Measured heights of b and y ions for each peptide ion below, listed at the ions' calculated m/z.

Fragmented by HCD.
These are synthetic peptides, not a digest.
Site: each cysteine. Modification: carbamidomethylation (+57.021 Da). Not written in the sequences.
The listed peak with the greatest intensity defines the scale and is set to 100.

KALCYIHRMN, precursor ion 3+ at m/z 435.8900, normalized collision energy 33
mz:133.061 int:25 "y1"; mz:200.139 int:6 "b2"; mz:264.101 int:4 "y2"; mz:279.134 int:16 "y4^2+"; mz:313.223 int:7 "b3"; mz:335.676 int:4 "y5^2+"; mz:417.208 int:11 "y6^2+"; mz:420.202 int:29 "y3";
mz:473.254 int:18 "b4"; mz:497.223 int:38 "y7^2+"; mz:521.784 int:3 "b8^2+"; mz:553.765 int:17 "y8^2+"; mz:557.261 int:100 "y4"; mz:587.305 int:1 "b9^2+"; mz:589.284 int:31 "y9^2+"; mz:636.317 int:13 "b5";
mz:670.345 int:35 "y5"; mz:833.409 int:25 "y6"; mz:993.439 int:15 "y7"

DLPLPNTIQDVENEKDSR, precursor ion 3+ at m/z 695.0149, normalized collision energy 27
mz:175.119 int:1 "y1"; mz:229.118 int:7 "b2"; mz:253.140 int:1 "y4^2+"; mz:262.151 int:11 "y2"; mz:326.171 int:10 "b3"; mz:374.683 int:1 "y6^2+"; mz:377.178 int:1 "y3"; mz:439.204 int:1 "y7^2+";
mz:439.255 int:2 "b4"; mz:488.738 int:2 "y8^2+"; mz:505.273 int:1 "y4"; mz:546.252 int:1 "y9^2+"; mz:610.281 int:2 "y10^2+"; mz:634.315 int:1 "y5"; mz:666.823 int:2 "y11^2+"; mz:717.347 int:4 "y12^2+";
mz:748.358 int:2 "y6"; mz:774.368 int:4 "y13^2+"; mz:822.895 int:100 "y14^2+"; mz:853.933 int:1 "b15^2+"; mz:877.401 int:2 "y7"; mz:879.437 int:7 "y15^2+"; mz:927.963 int:23 "y16^2+"; mz:976.469 int:2 "y8";
mz:1091.496 int:2 "y9"; mz:1107.568 int:1 "b10"; mz:1219.555 int:3 "y10"; mz:1332.639 int:1 "y11"; mz:1433.687 int:1 "y12"; mz:1644.782 int:1 "y14"

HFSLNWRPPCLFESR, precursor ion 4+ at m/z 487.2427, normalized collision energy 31
mz:175.119 int:14 "y1"; mz:243.129 int:2 "b4^2+"; mz:262.151 int:58 "y2"; mz:269.635 int:10 "y4^2+"; mz:285.135 int:53 "b2"; mz:314.496 int:5 "b7^3+"; mz:346.847 int:2 "b8^3+"; mz:372.167 int:38 "b3";
mz:379.198 int:2 "b9^3+"; mz:391.194 int:73 "y3"; mz:393.190 int:2 "b6^2+"; mz:471.241 int:37 "b7^2+"; mz:485.251 int:34 "b4"; mz:487.907 int:2 "y11^3+"; mz:503.245 int:7 "y8^2+"; mz:519.767 int:14 "b8^2+";
mz:538.262 int:100 "y4"; mz:568.293 int:14 "b9^2+"; mz:581.295 int:17 "y9^2+"; mz:599.294 int:10 "b5"; mz:648.309 int:57 "b10^2+"; mz:651.346 int:38 "y5"; mz:674.335 int:25 "y10^2+"; mz:704.851 int:14 "b11^2+";
mz:731.356 int:11 "y11^2+"; mz:785.373 int:2 "b6"; mz:811.377 int:5 "y6"; mz:908.429 int:2 "y7"; mz:941.474 int:3 "b7"; mz:1005.482 int:5 "y8"

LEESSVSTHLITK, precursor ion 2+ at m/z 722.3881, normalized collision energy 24
mz:147.113 int:12 "y1"; mz:243.134 int:76 "b2"; mz:248.160 int:41 "y2"; mz:361.245 int:16 "y3"; mz:372.177 int:28 "b3"; mz:459.209 int:13 "b4"; mz:474.329 int:12 "y4"; mz:493.287 int:2 "y9^2+";
mz:536.803 int:12 "y10^2+"; mz:542.269 int:2 "b10^2+"; mz:546.241 int:6 "b5"; mz:598.812 int:1 "b11^2+"; mz:601.325 int:100 "y11^2+"; mz:611.388 int:15 "y5"; mz:645.309 int:8 "b6"; mz:649.335 int:3 "b12^2+";
mz:665.846 int:46 "y12^2+"; mz:712.435 int:19 "y6"; mz:732.341 int:3 "b7"; mz:799.467 int:82 "y7"; mz:898.536 int:36 "y8"; mz:970.448 int:8 "b9"; mz:985.568 int:39 "y9"; mz:1072.600 int:54 "y10";
mz:1083.532 int:18 "b10"; mz:1196.616 int:37 "b11"; mz:1201.642 int:71 "y11"; mz:1297.663 int:12 "b12"; mz:1330.685 int:4 "y12"

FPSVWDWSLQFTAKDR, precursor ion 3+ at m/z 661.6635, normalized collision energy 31
mz:175.119 int:22 "y1"; mz:245.128 int:31 "b2"; mz:290.146 int:9 "y2"; mz:295.666 int:8 "y5^2+"; mz:332.160 int:17 "b3"; mz:369.201 int:15 "y6^2+"; mz:418.241 int:12 "y3"; mz:431.229 int:9 "b4";
mz:433.230 int:9 "y7^2+"; mz:489.278 int:25 "y4"; mz:489.772 int:8 "y8^2+"; mz:533.288 int:15 "y9^2+"; mz:590.326 int:54 "y5"; mz:617.308 int:7 "b5"; mz:626.328 int:39 "y10^2+"; mz:683.841 int:46 "y11^2+";
mz:732.335 int:15 "b6"; mz:737.394 int:74 "y6"; mz:776.881 int:100 "y12^2+"; mz:826.415 int:35 "y13^2+"; mz:847.422 int:3 "b14^2+"; mz:865.453 int:55 "y7"; mz:869.931 int:100 "y14^2+"; mz:918.457 int:27 "y15^2+";
mz:978.537 int:14 "y8"; mz:1005.446 int:15 "b8"; mz:1065.569 int:74 "y9"; mz:1246.589 int:3 "b10"; mz:1251.648 int:10 "y10"; mz:1366.675 int:7 "y11"

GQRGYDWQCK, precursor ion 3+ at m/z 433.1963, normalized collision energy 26
mz:147.113 int:14 "y1"; mz:171.598 int:3 "b3^2+"; mz:186.087 int:7 "b2"; mz:200.109 int:1 "b4^2+"; mz:218.105 int:1 "y3^2+"; mz:281.640 int:3 "b5^2+"; mz:307.143 int:68 "y2"; mz:311.144 int:17 "y4^2+";
mz:339.154 int:10 "b6^2+"; mz:342.188 int:14 "b3"; mz:368.658 int:5 "y5^2+"; mz:399.210 int:12 "b4"; mz:432.193 int:13 "b7^2+"; mz:435.202 int:59 "y3"; mz:496.223 int:5 "b8^2+"; mz:556.751 int:40 "y8^2+";
mz:562.273 int:41 "b5"; mz:576.238 int:8 "b9^2+"; mz:620.780 int:4 "y9^2+"; mz:621.281 int:87 "y4"; mz:677.300 int:100 "b6"; mz:736.308 int:48 "y5"; mz:863.379 int:9 "b7"; mz:899.372 int:1 "y6";
mz:956.393 int:1 "y7"; mz:991.438 int:2 "b8"

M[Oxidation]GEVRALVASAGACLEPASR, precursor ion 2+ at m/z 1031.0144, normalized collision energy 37
mz:175.119 int:34 "y1"; mz:205.064 int:8 "b2"; mz:430.241 int:100 "y4"; mz:672.367 int:8 "y6"; mz:864.465 int:72 "y17^2+"; mz:943.503 int:8 "b9"; mz:957.497 int:47 "y19^2+"; mz:960.457 int:10 "y9";
mz:1030.535 int:25 "b10"; mz:1031.494 int:15 "y10"; mz:1118.526 int:16 "y11"; mz:1189.563 int:41 "y12"; mz:1288.631 int:24 "y13"; mz:1401.715 int:19 "y14"; mz:1472.753 int:34 "y15"

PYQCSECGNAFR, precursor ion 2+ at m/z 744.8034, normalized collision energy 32
mz:175.119 int:14 "y1"; mz:261.123 int:48 "b2"; mz:322.187 int:8 "y2"; mz:362.663 int:1 "y6^2+"; mz:389.182 int:31 "b3"; mz:393.224 int:10 "y3"; mz:507.267 int:5 "y4"; mz:549.213 int:6 "b4";
mz:550.716 int:2 "y9^2+"; mz:564.289 int:21 "y5"; mz:614.745 int:4 "y10^2+"; mz:696.277 int:3 "y11^2+"; mz:724.320 int:38 "y6"; mz:765.287 int:1 "b6"; mz:853.362 int:23 "y7"; mz:940.394 int:59 "y8";
mz:1100.425 int:100 "y9"; mz:1228.483 int:70 "y10"; mz:1391.547 int:36 "y11"

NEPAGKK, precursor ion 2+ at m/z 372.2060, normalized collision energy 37
mz:147.113 int:26 "y1"; mz:244.093 int:15 "b2"; mz:250.663 int:16 "y5^2+"; mz:275.208 int:17 "y2"; mz:332.229 int:39 "y3"; mz:341.146 int:1 "b3"; mz:403.266 int:49 "y4"; mz:500.319 int:100 "y5";
mz:629.362 int:2 "y6"

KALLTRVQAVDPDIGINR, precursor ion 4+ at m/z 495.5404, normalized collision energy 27
mz:175.119 int:4 "y1"; mz:200.139 int:1 "b2"; mz:201.627 int:1 "y3^2+"; mz:230.137 int:2 "y4^2+"; mz:286.679 int:8 "y5^2+"; mz:289.162 int:13 "y2"; mz:313.223 int:1 "b3"; mz:392.719 int:6 "y7^2+";
mz:399.243 int:1 "b11^3+"; mz:402.246 int:15 "y3"; mz:426.307 int:2 "b4"; mz:455.795 int:3 "b8^2+"; mz:459.267 int:95 "y4"; mz:491.314 int:9 "b9^2+"; mz:527.355 int:1 "b5"; mz:540.848 int:15 "b10^2+";
mz:572.352 int:16 "y5"; mz:598.362 int:74 "b11^2+"; mz:646.888 int:4 "b12^2+"; mz:687.378 int:4 "y6"; mz:704.401 int:100 "b13^2+"; mz:760.943 int:2 "b14^2+"; mz:782.525 int:1 "b7"; mz:784.431 int:1 "y7";
mz:789.454 int:3 "b15^2+"; mz:910.583 int:2 "b8"; mz:981.620 int:1 "b9"; mz:1080.689 int:1 "b10"; mz:1195.716 int:1 "b11"

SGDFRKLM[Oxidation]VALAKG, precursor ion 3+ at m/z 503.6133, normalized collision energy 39
mz:145.061 int:63 "b2"; mz:204.134 int:100 "y2"; mz:260.088 int:46 "b3"; mz:275.171 int:40 "y3"; mz:388.255 int:18 "y4"; mz:402.722 int:23 "b7^2+"; mz:407.156 int:2 "b4"; mz:459.293 int:27 "y5";
mz:476.239 int:34 "b8^2+"; mz:525.774 int:17 "b9^2+"; mz:558.361 int:8 "y6"; mz:561.292 int:31 "b10^2+"; mz:563.257 int:16 "b5"; mz:617.834 int:8 "b11^2+"; mz:625.376 int:3 "y11^2+"; mz:691.352 int:26 "b6";
mz:705.396 int:3 "y7"; mz:717.400 int:3 "b13^2+"; mz:804.436 int:14 "b7"; mz:951.472 int:11 "b8"; mz:1121.577 int:5 "b10"

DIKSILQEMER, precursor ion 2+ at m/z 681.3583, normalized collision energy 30
mz:175.119 int:6 "y1"; mz:229.118 int:4 "b2"; mz:304.162 int:2 "y2"; mz:357.213 int:7 "b3"; mz:435.202 int:7 "y3"; mz:444.245 int:13 "b4"; mz:557.329 int:5 "b5"; mz:564.245 int:9 "y4";
mz:567.303 int:87 "y9^2+"; mz:623.845 int:26 "y10^2+"; mz:670.413 int:3 "b6"; mz:692.303 int:24 "y5"; mz:798.472 int:1 "b7"; mz:805.387 int:45 "y6"; mz:918.471 int:31 "y7"; mz:927.515 int:1 "b8";
mz:1005.503 int:100 "y8"; mz:1133.598 int:16 "y9"; mz:1187.598 int:1 "b10"

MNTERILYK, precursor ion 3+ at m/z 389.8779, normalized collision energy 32
mz:147.113 int:100 "y1"; mz:246.091 int:7 "b2"; mz:310.176 int:68 "y2"; mz:346.726 int:7 "y5^2+"; mz:411.248 int:8 "y6^2+"; mz:423.260 int:8 "y3"; mz:461.771 int:37 "y7^2+"; mz:518.793 int:35 "y8^2+";
mz:536.344 int:3 "y4"; mz:632.282 int:3 "b5"; mz:745.366 int:2 "b6"; mz:821.488 int:19 "y6"; mz:858.450 int:3 "b7"; mz:922.536 int:10 "y7"